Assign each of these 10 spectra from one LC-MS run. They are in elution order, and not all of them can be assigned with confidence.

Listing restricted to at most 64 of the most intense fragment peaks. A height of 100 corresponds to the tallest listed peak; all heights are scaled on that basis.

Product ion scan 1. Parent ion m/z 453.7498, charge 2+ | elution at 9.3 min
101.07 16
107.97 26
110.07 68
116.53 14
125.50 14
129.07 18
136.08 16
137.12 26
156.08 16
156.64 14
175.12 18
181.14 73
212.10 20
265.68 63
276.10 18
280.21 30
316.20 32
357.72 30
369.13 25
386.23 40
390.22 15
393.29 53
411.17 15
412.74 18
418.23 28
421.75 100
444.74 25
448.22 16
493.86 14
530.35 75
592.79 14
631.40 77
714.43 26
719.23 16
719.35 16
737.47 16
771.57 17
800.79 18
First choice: AGM[Oxidation]THIVR[Label:13C(6)] (0.99)
Monoisotopic mass: 905.4849 Da
Fragment ions:
a2	101.07
imm. H	110.07
b2	129.07
y1	181.14
b3-CH4SO	212.10
y4(2+)	265.68
b3	276.10
y2	280.21
y5(2+)	316.20
y7-CH4SO(2+)	386.23
y3	393.29
y7(2+)	418.23
precursor-CH4SO(2+)	421.75
precursor-H2O(2+)	444.74
y4	530.35
y5	631.40

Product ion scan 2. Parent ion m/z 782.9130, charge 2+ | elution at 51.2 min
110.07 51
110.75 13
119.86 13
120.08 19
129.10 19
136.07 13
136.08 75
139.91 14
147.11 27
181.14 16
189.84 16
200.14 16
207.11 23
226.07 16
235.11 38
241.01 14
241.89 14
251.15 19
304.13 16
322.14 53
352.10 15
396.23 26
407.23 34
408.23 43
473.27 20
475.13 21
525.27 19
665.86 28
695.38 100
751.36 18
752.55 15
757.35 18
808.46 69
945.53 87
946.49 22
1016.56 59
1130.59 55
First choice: YASINAHLGIEQSR[Label:13C(6)] (0.99)
Monoisotopic mass: 1563.8101 Da
Fragment ions:
imm. H	110.07
imm. Y	136.08
y1	181.14
a2	207.11
b2	235.11
internal HL	251.15
b3-H2O	304.13
b3	322.14
y3	396.23
y8(2+)	473.27
y4	525.27
y12(2+)	665.86
y6	695.38
b7	757.35
y7	808.46
y8	945.53
y9	1016.56
y10	1130.59

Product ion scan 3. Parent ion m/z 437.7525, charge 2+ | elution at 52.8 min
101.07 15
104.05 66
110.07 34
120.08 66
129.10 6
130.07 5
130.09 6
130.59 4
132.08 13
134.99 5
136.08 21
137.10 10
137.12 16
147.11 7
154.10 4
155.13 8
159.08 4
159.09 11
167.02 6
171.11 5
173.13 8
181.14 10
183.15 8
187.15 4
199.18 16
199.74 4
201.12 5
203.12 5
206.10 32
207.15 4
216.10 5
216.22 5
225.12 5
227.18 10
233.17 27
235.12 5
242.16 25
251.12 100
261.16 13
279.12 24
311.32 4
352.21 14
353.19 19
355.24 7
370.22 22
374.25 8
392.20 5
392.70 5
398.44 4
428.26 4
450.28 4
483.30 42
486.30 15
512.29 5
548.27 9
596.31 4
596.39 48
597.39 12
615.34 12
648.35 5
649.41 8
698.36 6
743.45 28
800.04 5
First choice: MFILQSK[Label:13C(6)15N(2)] (0.50); alternatively MFLIQSK[Label:13C(6)15N(2)] (0.50)
Fragment ions for the leading candidate:
imm. Q	101.07
imm. M	104.05
imm. F	120.08
y1-H2O	137.12
y1	155.13
internal IL-CO	199.18
internal QS	216.10
internal IL	227.18
internal FI-CO	233.17
y2	242.16
a2	251.12
internal FI	261.16
b2	279.12
y3-H2O	352.21
y3-NH3	353.19
internal ILQ	355.24
y3	370.22
internal FIL	374.25
b3	392.20
y4	483.30
y5	596.39
b5-H2O	615.34
y6	743.45

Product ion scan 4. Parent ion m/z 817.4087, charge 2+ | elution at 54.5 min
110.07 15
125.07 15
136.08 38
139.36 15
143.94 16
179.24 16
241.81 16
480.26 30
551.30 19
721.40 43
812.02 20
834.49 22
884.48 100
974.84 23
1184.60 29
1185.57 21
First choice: FSSQSNVYGLAGGAGGR[Label:13C(6)] (0.90)
Monoisotopic mass: 1632.7952 Da
Fragment ions:
imm. Y	136.08
y6	480.26
y7	551.30
y9	721.40
y10	884.48
y13	1184.60

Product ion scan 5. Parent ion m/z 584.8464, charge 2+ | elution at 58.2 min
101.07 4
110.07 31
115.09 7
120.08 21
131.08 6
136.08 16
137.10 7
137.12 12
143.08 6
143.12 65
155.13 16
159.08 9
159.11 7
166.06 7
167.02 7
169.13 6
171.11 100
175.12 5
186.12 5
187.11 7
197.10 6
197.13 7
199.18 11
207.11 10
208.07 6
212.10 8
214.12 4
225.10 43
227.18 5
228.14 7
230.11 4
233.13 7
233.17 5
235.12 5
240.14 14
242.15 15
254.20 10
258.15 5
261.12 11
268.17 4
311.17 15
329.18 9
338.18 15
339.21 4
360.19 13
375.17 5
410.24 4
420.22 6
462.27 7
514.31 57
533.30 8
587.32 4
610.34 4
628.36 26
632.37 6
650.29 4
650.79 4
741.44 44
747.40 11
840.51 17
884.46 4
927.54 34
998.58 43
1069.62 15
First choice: VAASVLNPYVK[Label:13C(6)15N(2)] (0.99)
Monoisotopic mass: 1167.6743 Da
Fragment ions:
internal AA-CO	115.09
internal AS-CO	131.08
imm. Y	136.08
y1-H2O	137.12
internal AA	143.08
a2	143.12
y1	155.13
internal AS	159.08
internal SV-CO	159.11
b2	171.11
internal SV	187.11
internal NP	212.10
internal LN	228.14
internal AAS	230.11
internal PY-CO	233.13
internal ASV-H2O	240.14
b3	242.15
y2	254.20
internal ASV	258.15
internal PY	261.12
b4-H2O	311.17
b4	329.18
internal PYV	360.19
internal NPY	375.17
b5-H2O	410.24
y4	514.31
y5	628.36
y6	741.44
y7	840.51
y8	927.54
y9	998.58
y10	1069.62

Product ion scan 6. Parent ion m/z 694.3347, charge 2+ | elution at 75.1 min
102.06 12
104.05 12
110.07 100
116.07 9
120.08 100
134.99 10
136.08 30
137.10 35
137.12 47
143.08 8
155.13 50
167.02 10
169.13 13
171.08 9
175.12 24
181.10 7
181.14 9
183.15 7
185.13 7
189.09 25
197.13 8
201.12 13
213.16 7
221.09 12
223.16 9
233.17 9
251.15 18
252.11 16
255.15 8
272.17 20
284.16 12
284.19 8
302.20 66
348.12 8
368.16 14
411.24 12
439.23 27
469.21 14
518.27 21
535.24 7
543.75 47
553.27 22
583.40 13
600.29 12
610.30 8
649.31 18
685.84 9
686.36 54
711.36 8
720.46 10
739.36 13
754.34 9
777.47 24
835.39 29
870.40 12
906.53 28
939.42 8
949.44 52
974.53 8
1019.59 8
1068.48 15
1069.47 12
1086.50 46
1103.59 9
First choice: STLHNWMSEFK[Label:13C(6)15N(2)] (0.99)
Monoisotopic mass: 1386.6482 Da
Fragment ions:
imm. E	102.06
imm. M	104.05
imm. H	110.07
imm. F	120.08
y1-H2O	137.12
y1	155.13
b2-H2O	171.08
b2	189.09
internal LH-CO	223.16
internal LH	251.15
internal HN	252.11
b3-H2O	284.16
y2	302.20
internal MSE	348.12
a4	411.24
b4	439.23
y4	518.27
y8-NH3(2+)	535.24
y8(2+)	543.75
b5	553.27
y9(2+)	600.29
y5	649.31
a6	711.36
b6	739.36
y6	835.39
b7	870.40
b8-H2O	939.42
y7	949.44
y8-NH3	1069.47
y8	1086.50

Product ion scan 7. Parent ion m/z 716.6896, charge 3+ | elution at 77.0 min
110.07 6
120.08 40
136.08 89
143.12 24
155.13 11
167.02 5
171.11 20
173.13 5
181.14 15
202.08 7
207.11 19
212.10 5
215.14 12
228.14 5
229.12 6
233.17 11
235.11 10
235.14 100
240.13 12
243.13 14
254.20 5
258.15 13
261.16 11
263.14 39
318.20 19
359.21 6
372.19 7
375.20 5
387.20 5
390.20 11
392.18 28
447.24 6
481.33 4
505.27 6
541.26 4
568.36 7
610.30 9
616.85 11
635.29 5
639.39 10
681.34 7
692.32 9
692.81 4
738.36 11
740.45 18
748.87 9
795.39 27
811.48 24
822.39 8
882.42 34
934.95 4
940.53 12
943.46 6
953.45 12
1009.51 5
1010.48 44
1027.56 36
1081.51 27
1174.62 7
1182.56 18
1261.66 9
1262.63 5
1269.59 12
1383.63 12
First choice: YVELFLNSTAGASGGAYEHR[Label:13C(6)] (0.99)
Monoisotopic mass: 2147.0379 Da
Fragment ions:
imm. H	110.07
imm. F	120.08
imm. Y	136.08
y1	181.14
internal NS	202.08
internal AY-CO	207.11
internal EL-CO	215.14
internal LN	228.14
internal VE	229.12
internal LF-CO	233.17
internal AY	235.11
a2	235.14
internal EL	243.13
internal LF	261.16
b2	263.14
y2	318.20
internal ELF-H2O	372.19
internal FLN	375.20
internal ELF	390.20
b3	392.18
y3	447.24
b4	505.27
y11(2+)	541.26
y4	610.30
y13(2+)	635.29
y5	681.34
y14(2+)	692.32
y6	738.36
y15(2+)	748.87
y7	795.39
y16(2+)	822.39
y8	882.42
y18-NH3(2+)	934.95
y18(2+)	943.46
y9	953.45
y10	1010.48
y11	1081.51
y12	1182.56
y13	1269.59
y14	1383.63

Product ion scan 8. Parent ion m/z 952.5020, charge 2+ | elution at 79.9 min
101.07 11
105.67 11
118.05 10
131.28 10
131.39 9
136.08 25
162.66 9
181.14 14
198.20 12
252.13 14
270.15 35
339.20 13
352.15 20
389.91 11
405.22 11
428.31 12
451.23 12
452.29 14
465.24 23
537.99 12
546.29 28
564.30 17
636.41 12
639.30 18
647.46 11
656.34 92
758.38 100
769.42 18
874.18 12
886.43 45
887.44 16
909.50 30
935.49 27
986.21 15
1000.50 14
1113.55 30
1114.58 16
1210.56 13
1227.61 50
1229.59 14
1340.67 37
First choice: VTSYIINNLQPDTTYR[Label:13C(6)] (0.90)
Monoisotopic mass: 1902.9783 Da
Fragment ions:
imm. Q	101.07
imm. Y	136.08
y1	181.14
b3-H2O	270.15
internal LQP	339.20
y4	546.29
b5	564.30
y6	758.38
y7	886.43
y9	1113.55
y10-NH3	1210.56
y10	1227.61
y11	1340.67

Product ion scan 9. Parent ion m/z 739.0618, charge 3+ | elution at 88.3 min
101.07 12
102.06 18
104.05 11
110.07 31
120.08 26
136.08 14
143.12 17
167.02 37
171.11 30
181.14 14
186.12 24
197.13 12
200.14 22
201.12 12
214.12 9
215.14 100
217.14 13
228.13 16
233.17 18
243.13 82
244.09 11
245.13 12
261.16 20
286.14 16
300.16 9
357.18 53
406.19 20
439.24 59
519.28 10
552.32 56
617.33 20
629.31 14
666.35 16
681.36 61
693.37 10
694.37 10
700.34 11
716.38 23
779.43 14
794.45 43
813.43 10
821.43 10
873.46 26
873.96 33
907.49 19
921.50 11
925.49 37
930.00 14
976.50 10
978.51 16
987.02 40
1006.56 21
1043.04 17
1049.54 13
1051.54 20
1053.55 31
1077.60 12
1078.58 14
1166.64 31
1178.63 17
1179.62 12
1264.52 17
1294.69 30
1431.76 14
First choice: IENLSNLHQLQMLELGSNR[Label:13C(6)] (0.99)
Monoisotopic mass: 2214.1522 Da
Fragment ions:
imm. Q	101.07
imm. E	102.06
imm. M	104.05
imm. H	110.07
internal LG-CO	143.12
internal LG	171.11
y1	181.14
internal NL-CO	200.14
internal LS	201.12
a2	215.14
internal NL	228.13
b2	243.13
internal EN	244.09
internal ML	245.13
internal ELG	300.16
b3	357.18
y4	439.24
y5	552.32
y6	681.36
y12(2+)	716.38
y7	794.45
y14-NH3(2+)	821.43
y15(2+)	873.46
y15(2+) iso1	873.96
y8	925.49
y16(2+)	930.00
y17-NH3(2+)	978.51
y17(2+)	987.02
y18-NH3(2+)	1043.04
b9	1049.54
y18(2+)	1051.54
y9	1053.55
y10	1166.64
y11	1294.69
y12	1431.76

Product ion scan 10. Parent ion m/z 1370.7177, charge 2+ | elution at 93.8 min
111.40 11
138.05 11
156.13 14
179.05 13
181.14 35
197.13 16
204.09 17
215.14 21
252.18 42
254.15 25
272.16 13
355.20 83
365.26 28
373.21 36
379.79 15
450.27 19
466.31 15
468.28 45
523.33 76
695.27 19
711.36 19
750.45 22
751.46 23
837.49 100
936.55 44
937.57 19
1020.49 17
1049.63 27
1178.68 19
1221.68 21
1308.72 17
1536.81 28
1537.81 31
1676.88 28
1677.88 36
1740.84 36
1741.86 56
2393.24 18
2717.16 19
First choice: GTITIQDTGIGM[Oxidation]TQEELVSNLGTIAR[Label:13C(6)] (0.99)
Monoisotopic mass: 2739.4056 Da
Fragment ions:
y1	181.14
internal TI-H2O	197.13
internal TI	215.14
y2	252.18
b3-H2O	254.15
b3	272.16
b4-H2O	355.20
y3	365.26
b4	373.21
y4	466.31
b5-H2O	468.28
y5	523.33
b7-H2O	711.36
y7	750.45
y8	837.49
y9	936.55
y10	1049.63
y11	1178.68
y14	1536.81
y14 iso1	1537.81
y16-CH4SO	1676.88
y16-CH4SO iso1	1677.88

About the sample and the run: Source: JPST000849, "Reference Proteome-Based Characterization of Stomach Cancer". The sample under study is from Homo sapiens. The sample: strain: SNU-16; material: cells; health: stomach cancer; fraction: fraction 6. Protein digestion was performed with trypsin. These are HCD spectra acquired on Q Exactive.